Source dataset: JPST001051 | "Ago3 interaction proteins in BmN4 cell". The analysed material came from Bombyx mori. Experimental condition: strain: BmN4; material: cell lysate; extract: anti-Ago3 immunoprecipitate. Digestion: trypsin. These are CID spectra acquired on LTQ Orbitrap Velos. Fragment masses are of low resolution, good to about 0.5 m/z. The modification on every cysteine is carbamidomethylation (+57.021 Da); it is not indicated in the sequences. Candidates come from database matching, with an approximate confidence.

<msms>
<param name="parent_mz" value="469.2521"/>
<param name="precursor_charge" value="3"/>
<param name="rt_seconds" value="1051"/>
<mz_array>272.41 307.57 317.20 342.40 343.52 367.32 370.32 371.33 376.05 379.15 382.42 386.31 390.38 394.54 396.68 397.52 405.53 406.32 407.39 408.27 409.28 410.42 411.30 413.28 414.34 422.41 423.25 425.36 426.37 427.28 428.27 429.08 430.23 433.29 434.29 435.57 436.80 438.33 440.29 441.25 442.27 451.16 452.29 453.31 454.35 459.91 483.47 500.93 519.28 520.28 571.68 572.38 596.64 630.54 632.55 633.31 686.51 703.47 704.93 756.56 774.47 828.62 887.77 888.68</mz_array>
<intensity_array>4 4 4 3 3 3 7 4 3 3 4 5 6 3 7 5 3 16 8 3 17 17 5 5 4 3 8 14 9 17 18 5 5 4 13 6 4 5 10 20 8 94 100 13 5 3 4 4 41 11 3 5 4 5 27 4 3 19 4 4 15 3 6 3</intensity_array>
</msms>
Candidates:
1) ALNTTMAALLDGSK: 90%
Modifications: none | Chemical formula: C59H104N16O21S | Theoretical neutral mass: 1404.7283 Da | Mass error: +4.4 ppm | Intensity explained: 20% | Backbone bonds with an ion: 3 of 13 | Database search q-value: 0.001 | Measured neutral mass: 1404.734 Da
Identified fragments: y4 (406.32); b10^2 (500.93); y5 (519.28); y5 iso1 (520.28); y6 (632.55); y7 or b7 (703.47); b8 or y8 (774.47)